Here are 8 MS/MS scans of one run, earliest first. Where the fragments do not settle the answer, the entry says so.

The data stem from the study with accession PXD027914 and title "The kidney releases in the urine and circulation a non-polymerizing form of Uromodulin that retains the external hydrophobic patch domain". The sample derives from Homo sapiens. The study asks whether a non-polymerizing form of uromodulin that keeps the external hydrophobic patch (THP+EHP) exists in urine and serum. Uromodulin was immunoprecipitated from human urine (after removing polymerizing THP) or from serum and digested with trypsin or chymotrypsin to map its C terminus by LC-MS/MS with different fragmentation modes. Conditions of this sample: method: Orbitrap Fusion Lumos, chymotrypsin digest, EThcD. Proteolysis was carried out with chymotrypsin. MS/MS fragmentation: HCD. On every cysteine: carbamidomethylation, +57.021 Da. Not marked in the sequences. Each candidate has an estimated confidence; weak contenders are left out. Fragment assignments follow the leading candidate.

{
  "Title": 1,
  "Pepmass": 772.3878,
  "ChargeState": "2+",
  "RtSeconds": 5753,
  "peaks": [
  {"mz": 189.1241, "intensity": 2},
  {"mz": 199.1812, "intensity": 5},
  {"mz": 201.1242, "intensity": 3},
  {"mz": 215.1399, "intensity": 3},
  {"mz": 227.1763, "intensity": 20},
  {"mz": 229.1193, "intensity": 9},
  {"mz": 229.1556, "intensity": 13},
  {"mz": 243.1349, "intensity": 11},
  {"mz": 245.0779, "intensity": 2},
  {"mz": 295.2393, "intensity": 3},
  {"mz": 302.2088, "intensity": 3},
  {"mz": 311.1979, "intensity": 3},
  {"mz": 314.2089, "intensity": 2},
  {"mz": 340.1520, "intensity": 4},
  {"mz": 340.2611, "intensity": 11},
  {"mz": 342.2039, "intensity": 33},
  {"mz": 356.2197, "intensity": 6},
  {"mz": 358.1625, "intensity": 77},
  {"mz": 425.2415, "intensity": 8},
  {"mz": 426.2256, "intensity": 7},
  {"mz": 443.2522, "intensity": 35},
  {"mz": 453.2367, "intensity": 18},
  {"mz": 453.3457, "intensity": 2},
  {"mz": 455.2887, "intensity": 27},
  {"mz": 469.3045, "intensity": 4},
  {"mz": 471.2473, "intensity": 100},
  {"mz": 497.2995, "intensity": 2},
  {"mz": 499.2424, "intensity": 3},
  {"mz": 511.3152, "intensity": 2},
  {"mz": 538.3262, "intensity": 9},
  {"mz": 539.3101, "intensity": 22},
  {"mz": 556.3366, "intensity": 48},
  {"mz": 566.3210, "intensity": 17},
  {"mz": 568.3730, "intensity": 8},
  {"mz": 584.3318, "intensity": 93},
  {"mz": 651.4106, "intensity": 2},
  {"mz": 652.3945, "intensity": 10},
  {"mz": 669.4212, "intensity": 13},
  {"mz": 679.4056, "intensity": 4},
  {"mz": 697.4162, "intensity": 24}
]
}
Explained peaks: 229.1556 y2 | 215.1399 b2 | 314.2089 b3
Rank 1: TLVVVCSDAGSPEPL (0.45)
Measured neutral mass: 1542.761 Da

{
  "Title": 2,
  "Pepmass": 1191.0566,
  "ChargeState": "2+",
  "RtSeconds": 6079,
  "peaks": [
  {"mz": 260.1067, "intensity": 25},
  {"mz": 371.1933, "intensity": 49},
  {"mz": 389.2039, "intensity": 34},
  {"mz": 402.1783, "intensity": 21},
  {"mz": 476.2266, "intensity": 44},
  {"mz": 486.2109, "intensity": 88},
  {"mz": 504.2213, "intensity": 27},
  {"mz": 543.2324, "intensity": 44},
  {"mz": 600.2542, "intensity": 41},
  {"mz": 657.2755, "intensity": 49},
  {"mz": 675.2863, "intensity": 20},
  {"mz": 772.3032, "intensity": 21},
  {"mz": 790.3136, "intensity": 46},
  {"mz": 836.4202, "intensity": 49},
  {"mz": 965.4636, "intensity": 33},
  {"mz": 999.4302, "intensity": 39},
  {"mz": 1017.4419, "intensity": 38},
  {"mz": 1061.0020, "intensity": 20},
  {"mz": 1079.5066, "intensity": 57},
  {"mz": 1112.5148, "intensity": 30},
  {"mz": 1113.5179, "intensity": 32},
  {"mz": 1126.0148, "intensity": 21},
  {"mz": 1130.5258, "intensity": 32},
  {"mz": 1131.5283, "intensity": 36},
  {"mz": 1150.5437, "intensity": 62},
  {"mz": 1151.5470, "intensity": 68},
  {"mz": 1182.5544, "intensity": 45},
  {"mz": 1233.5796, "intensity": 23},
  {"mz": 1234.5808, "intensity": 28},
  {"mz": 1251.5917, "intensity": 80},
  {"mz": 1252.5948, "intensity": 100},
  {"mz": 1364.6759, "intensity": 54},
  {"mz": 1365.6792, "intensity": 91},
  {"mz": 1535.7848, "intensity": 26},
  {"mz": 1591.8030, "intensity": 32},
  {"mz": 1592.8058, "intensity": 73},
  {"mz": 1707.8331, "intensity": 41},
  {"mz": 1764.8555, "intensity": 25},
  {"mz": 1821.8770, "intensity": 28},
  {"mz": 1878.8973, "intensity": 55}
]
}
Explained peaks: 389.2039 y3 | 836.4202 y7 | 965.4636 y8 | 1079.5066 y9 | 1150.5437 y10 | 1251.5917 y11 | 1364.6759 y12 | 1591.8030 y15 | 504.2213 b7 | 675.2863 b10 | 790.3136 b11 | 1017.4419 b14 | 1130.5258 b15 | 371.1933 y3-H2O | 1233.5796 y11-H2O | 486.2109 b7-H2O | 543.2324 b8-H2O | 600.2542 b9-H2O | 657.2755 b10-H2O | 772.3032 b11-H2O | 999.4302 b14-H2O | 1112.5148 b15-H2O | 476.2266 a7 | 1182.5544 precursor-NH3++ | 260.1067 internal-MQ | 1113.5179 b15-H2O iso1 | 1131.5283 b15 iso1 | 1151.5470 y10 iso1 | 1234.5808 y11-H2O iso1 | 1252.5948 y11 iso1
Rank 1: GGFGGGAGGGDGGILTANEKSTMQEL (0.90)
Calculated mass: 2380.0965 Da | Cleavages seen: 10 of 25 | From protein: Keratin, type I cytoskeletal 9 (KRT9, P35527) | Position in protein: 135-160 | Measured neutral mass: 2380.099 Da | Order not shown by the fragments: G1-A7, G12-I14, K20-M23, Q24-L26

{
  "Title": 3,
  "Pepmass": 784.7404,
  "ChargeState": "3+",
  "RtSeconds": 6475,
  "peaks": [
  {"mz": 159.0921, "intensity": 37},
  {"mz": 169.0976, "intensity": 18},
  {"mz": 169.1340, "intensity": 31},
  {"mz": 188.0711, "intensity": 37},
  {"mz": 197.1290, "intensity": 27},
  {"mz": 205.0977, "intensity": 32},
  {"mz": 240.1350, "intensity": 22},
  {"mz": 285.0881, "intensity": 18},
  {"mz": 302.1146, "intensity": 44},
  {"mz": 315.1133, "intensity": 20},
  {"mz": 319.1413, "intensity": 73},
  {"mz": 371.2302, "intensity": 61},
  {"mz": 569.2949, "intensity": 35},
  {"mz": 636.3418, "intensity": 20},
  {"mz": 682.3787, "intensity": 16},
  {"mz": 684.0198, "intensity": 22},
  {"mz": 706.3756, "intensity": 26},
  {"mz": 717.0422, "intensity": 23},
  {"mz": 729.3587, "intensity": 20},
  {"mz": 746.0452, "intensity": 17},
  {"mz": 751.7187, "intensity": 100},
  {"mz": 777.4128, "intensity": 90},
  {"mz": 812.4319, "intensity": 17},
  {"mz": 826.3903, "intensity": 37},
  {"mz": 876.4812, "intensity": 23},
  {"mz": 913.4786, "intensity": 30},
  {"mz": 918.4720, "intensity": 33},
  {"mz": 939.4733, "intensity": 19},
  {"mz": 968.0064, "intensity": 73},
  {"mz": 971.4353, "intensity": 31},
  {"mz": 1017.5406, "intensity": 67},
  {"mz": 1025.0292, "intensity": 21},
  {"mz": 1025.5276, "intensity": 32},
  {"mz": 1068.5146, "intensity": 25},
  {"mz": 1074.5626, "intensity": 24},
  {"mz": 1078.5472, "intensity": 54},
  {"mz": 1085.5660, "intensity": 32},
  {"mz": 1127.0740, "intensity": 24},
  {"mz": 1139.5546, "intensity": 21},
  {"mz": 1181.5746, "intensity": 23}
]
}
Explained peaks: 205.0977 y1 | 319.1413 y2 | 729.3587 y6 | 1085.5660 y9 | 913.4786 y16++ | 1078.5472 y19++ | 1127.0740 y20++ | 751.7187 y20+++ | 197.1290 b2 | 826.3903 b8 | 939.4733 b9 | 1068.5146 b10 | 1139.5546 b11 | 812.4319 b15++ | 918.4720 b17++ | 968.0064 b18++ | 1017.5406 b19++ | 1074.5626 b20++ | 302.1146 y2-NH3 | 169.1340 a2 | 315.1133 internal-PGC | 159.0921 Imm-W
Rank 1: VPGCLGNQLEAKLDKPDVVNW (0.99)
Calculated mass: 2351.1944 Da | Cleavages seen: 13 of 20 | From protein: Phosphatidylcholine-sterol acyltransferase (LCAT, P04180) | Position in protein: 52-72 | Measured neutral mass: 2351.199 Da | Order not shown by the fragments: G3-L5, G6-Q8, L13-K15, P16-D17
Likely co-fragmented peptide: TDPVGVLYEDGDDTVATRSTEL (3+), giving 569.2949 b6 | 682.3787 b7 | 706.3756 y6 | 777.4128 y7 | 876.4812 y8

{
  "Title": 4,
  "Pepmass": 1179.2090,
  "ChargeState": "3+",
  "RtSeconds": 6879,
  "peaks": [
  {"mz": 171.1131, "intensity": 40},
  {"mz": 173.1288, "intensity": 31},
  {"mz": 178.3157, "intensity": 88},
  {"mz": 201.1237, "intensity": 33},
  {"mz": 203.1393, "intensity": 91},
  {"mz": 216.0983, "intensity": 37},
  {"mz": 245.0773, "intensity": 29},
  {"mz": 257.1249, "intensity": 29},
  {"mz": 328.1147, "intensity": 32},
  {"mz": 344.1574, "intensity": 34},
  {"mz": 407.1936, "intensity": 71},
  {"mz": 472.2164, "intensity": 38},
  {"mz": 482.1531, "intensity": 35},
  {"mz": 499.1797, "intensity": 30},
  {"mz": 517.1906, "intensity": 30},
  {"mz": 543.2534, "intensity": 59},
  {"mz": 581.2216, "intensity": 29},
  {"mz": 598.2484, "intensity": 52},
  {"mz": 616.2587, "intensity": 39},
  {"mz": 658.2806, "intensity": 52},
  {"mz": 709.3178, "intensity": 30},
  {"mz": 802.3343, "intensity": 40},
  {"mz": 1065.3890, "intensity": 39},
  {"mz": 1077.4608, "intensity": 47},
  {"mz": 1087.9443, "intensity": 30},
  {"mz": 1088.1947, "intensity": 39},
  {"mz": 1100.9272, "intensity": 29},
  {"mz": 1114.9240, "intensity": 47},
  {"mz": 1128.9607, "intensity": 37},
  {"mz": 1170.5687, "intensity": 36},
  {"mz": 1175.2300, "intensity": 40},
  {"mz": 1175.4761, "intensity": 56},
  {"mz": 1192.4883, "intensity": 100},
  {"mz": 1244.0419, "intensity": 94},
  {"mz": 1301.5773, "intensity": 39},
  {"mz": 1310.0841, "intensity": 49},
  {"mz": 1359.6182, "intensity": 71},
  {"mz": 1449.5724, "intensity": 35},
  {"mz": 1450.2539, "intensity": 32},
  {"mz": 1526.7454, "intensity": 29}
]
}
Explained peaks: 203.1393 y2 | 216.0983 b2 | 344.1574 b3 | 472.2164 b4 | 543.2534 b5 | 658.2806 b6 | 802.3343 b8 | 1077.4608 b10 | 1192.4883 b11 | 1449.5724 b13 | 1310.0841 b24++ | 1359.6182 b25++ | 1301.5773 b24-NH3++ | 171.1131 internal-GL | 173.1288 internal-TV-CO | 201.1237 internal-TV | 245.0773 internal-DE | 257.1249 internal-QQ
Rank 1: SQQQADGSFQDPCPVLDRSM(+15.99)QGGLVGNDETVAL (0.90)
Calculated mass: 3534.5991 Da | Cleavages seen: 12 of 32 | From protein: Complement C4-A (C4A, P0C0L4) | Position in protein: 1109-1141 | Measured neutral mass: 3534.605 Da | Order not shown by the fragments: S1-Q2, G7-S8, F9-Q10, P12-C13, P14-L24, G26-V31, A32-L33

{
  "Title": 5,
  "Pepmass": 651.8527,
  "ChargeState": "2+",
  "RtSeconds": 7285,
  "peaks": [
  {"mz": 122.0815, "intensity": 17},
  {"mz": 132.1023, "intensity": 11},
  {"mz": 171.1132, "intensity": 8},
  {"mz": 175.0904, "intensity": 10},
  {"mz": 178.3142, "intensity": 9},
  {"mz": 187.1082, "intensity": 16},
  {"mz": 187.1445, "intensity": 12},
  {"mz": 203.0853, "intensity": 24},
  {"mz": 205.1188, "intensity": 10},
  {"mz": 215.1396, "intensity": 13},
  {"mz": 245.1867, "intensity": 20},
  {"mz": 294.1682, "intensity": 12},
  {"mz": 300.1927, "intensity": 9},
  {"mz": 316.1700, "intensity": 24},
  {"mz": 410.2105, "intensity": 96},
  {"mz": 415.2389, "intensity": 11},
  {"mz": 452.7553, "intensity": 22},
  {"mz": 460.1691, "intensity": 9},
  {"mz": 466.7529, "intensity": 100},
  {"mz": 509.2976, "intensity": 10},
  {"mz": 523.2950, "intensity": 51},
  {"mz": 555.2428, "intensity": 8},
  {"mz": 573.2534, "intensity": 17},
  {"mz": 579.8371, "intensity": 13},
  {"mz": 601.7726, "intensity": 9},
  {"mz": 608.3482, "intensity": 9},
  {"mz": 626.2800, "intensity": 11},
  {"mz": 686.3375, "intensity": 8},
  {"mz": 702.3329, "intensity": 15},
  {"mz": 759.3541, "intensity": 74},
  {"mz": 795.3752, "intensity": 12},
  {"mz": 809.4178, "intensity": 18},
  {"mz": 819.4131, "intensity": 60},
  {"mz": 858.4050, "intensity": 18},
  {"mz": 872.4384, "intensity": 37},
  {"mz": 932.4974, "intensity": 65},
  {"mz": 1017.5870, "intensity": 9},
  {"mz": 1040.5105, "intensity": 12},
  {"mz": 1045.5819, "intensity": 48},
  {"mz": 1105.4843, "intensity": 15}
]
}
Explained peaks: 132.1023 y1 | 245.1867 y2 | 203.0853 b2 | 316.1700 b3 | 415.2389 b4 | 858.4050 b8 | 1040.5105 b10-H2O | 175.0904 a2
Rank 1: AMIVQGEEVTLL (0.90)
Calculated mass: 1301.6901 Da | Cleavages seen: 6 of 11 | From protein: Collagen alpha-1(XV) chain (COL15A1, P39059) | Position in protein: 165-176 | Measured neutral mass: 1301.691 Da | Order not shown by the fragments: A1-M2, Q5-E8, V9-T10

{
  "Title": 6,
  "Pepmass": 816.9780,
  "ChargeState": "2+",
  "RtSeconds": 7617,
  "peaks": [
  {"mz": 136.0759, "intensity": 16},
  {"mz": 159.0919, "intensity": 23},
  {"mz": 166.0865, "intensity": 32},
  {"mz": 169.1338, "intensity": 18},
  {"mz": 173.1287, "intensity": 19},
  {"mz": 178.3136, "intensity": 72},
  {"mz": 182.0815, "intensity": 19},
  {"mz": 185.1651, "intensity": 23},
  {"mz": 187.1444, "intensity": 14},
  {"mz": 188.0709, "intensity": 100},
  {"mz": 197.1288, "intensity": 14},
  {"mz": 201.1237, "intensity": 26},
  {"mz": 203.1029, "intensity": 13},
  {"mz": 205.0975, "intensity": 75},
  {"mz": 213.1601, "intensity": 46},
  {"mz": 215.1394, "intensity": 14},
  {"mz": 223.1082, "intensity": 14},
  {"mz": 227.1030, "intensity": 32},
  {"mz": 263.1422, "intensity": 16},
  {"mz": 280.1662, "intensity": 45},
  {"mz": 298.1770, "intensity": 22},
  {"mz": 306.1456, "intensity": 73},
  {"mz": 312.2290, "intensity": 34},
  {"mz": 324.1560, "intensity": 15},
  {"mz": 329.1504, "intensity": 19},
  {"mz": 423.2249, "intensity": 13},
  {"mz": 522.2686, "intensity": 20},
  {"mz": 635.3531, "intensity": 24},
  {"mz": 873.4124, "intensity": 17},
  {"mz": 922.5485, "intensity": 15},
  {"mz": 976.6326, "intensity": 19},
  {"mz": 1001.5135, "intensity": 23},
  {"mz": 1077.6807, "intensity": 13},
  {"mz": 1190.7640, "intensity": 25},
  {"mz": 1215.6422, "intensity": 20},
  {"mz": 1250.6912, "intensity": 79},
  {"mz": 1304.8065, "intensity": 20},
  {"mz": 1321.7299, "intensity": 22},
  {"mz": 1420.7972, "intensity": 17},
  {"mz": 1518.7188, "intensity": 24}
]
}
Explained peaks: 182.0815 y1 | 329.1504 y2 | 1250.6912 y11 | 1321.7299 y12 | 1420.7972 y13 | 213.1601 b2 | 312.2290 b3 | 976.6326 b10 | 1077.6807 b11 | 1190.7640 b12 | 1304.8065 b13 | 185.1651 a2 | 136.0759 Imm-Y
Rank 1: VLVAPAGRLVTINFY (0.99)
Calculated mass: 1631.9399 Da | Cleavages seen: 8 of 14 | From protein: Cubilin (CUBN, O60494) | Position in protein: 3540-3554 | Measured neutral mass: 1631.941 Da | Order not shown by the fragments: V1-L2, P5-V10

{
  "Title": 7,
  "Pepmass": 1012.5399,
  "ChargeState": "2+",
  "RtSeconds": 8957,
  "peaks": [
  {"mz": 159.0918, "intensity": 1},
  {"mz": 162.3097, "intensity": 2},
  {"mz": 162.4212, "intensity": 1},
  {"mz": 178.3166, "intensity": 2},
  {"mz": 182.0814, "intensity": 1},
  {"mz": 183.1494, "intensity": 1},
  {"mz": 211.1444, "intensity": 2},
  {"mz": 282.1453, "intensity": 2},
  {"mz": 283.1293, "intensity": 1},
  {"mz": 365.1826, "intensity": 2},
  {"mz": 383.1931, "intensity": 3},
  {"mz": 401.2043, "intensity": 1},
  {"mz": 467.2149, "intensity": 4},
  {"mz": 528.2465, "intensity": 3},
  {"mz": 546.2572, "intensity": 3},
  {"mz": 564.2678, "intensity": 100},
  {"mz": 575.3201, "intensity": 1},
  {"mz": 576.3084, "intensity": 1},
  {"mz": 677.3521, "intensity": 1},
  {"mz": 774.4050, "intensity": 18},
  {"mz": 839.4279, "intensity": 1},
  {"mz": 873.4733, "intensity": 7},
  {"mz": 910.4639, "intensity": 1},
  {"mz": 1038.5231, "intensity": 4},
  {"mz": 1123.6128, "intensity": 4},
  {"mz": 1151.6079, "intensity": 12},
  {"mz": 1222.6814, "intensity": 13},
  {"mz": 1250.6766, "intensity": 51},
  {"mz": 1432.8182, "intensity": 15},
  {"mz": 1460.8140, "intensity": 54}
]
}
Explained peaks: 182.0814 y1 | 283.1293 y2 | 467.2149 y4 | 564.2678 y5 | 677.3521 y6 | 774.4050 y7 | 873.4733 y8 | 839.4279 b7 | 910.4639 b8 | 1038.5231 b9 | 1151.6079 b10 | 576.3084 b10++ | 1250.6766 b11 | 1460.8140 b13 | 546.2572 y5-H2O | 1123.6128 a10 | 1222.6814 a11 | 1432.8182 a13 | 183.1494 internal-PL-CO | 211.1444 internal-PL | 282.1453 internal-PPS | 383.1931 internal-PPST
Rank 1: (-17.03)-QLEEISRAQLVPLPPSTY (0.99)
Calculated mass: 2023.0626 Da | Cleavages seen: 10 of 17 | From protein: Alpha-2-HS-glycoprotein (AHSG, P02765) | Position in protein: 181-198 | Measured neutral mass: 2023.065 Da | Order not shown by the fragments: Q1-R7, P15-S16

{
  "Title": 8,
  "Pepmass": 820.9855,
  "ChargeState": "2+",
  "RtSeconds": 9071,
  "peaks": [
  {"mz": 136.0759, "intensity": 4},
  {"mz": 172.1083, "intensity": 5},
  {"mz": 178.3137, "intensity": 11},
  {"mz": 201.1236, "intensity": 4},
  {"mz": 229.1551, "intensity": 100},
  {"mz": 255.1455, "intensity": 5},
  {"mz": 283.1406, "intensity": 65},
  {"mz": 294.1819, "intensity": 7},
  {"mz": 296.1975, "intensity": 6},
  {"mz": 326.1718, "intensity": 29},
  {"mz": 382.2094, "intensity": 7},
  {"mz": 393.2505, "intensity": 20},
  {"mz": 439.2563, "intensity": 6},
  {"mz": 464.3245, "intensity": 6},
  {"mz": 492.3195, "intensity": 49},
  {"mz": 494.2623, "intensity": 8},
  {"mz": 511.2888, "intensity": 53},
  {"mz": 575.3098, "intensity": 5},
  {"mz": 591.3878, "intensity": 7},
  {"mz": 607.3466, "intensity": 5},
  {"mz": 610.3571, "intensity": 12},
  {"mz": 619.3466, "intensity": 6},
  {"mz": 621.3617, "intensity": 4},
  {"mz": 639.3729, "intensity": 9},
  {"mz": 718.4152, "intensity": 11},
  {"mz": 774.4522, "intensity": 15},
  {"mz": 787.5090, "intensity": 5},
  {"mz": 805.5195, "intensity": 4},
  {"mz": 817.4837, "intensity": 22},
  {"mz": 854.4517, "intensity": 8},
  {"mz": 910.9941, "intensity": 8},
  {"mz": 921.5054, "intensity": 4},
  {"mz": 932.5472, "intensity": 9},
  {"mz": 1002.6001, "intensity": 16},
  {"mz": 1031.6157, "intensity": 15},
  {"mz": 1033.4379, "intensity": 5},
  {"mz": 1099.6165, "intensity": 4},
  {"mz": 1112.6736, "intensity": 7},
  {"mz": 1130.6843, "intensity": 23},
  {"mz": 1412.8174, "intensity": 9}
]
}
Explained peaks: 229.1551 y2 | 511.2888 y5 | 610.3571 y6 | 1002.6001 y10 | 201.1236 b2 | 639.3729 b6 | 932.5472 b9 | 1031.6157 b10 | 1130.6843 b11 | 1412.8174 b14 | 494.2623 y5-NH3 | 1099.6165 y11-H2O | 296.1975 b3-H2O | 393.2505 b4-H2O | 621.3617 b6-H2O | 718.4152 b7-H2O | 1112.6736 b11-H2O | 283.1406 internal-PGQ | 294.1819 internal-PPV | 326.1718 internal-PLD | 382.2094 internal-VPGQ | 439.2563 internal-LPLD | 492.3195 internal-PPVVV | 619.3466 internal-PLDPPV
Rank 1: VTLPLDPPVVVPGQPL (0.90)
Calculated mass: 1639.9549 Da | Cleavages seen: 6 of 15 | From protein: von Willebrand factor A domain-containing protein 7 (VWA7, Q9Y334) | Position in protein: 502-517 | Measured neutral mass: 1639.956 Da | Order not shown by the fragments: V1-T2, L3-D6, P7-V9, P12-Q14, P15-L16